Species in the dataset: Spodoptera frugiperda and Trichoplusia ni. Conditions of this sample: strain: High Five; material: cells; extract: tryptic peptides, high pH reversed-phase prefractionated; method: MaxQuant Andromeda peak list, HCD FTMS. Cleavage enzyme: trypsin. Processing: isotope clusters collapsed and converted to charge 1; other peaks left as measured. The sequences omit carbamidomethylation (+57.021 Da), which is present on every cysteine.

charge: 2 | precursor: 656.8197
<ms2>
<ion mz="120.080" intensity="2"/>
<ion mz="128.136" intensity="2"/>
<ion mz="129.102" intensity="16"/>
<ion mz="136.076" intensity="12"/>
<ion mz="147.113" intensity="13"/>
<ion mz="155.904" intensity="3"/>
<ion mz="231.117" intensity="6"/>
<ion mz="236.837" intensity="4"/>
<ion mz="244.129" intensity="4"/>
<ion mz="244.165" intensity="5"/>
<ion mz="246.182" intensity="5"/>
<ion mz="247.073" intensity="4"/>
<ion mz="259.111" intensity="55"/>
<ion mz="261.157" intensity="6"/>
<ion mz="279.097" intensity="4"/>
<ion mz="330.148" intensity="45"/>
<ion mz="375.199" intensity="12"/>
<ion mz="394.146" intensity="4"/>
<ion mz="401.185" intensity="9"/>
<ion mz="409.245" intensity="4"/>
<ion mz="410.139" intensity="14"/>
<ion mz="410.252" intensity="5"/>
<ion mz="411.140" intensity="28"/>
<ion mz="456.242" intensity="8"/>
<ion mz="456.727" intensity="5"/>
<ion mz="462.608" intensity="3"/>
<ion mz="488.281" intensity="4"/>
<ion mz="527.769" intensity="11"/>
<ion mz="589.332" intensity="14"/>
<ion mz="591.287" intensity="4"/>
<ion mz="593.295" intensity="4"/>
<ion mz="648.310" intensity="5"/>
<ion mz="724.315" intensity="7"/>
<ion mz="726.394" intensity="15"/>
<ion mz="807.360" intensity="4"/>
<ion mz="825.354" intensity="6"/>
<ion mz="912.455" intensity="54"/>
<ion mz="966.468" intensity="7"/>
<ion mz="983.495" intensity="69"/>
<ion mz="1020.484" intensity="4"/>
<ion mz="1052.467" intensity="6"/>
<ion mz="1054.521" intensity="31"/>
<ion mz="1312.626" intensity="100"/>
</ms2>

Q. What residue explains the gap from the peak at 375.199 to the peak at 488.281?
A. The interval measures 113.082 and matches leucine or isoleucine (L/I), residue mass 113.084.

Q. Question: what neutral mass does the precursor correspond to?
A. 1311.625 Da [(m/z − 1.00728) × 2].

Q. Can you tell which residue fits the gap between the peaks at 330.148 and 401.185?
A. It works out to 71.037, which fits alanine (A) (residue mass 71.037).

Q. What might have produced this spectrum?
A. [Formyl]-VMAAGEHTINNK
Reliability: 90%

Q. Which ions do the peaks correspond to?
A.
- 129.10: y1-H2O
- 147.11: y1
- 231.12: a2
- 244.13: y2-NH3
- 259.11: b2
- 261.16: y2
- 330.15: b3
- 375.20: y3
- 401.19: b4
- 456.73: y8^2
- 488.28: y4
- 527.77: y10^2
- 589.33: y5
- 593.30: y11^2
- 648.31: prec-NH3^2
- 724.32: b7
- 726.39: y6
- 807.36: b8-H2O
- 825.35: b8
- 912.46: y8
- 966.47: y9-NH3
- 983.50: y9
- 1052.47: b10
- 1054.52: y10
- 1312.63: prec

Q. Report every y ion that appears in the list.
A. y1, y2, y3, y4, y5, y6, y8, y9, y10 and y11.

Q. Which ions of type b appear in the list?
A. b2, b3, b4, b7, b8 and b10.

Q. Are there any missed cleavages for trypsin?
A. None were missed.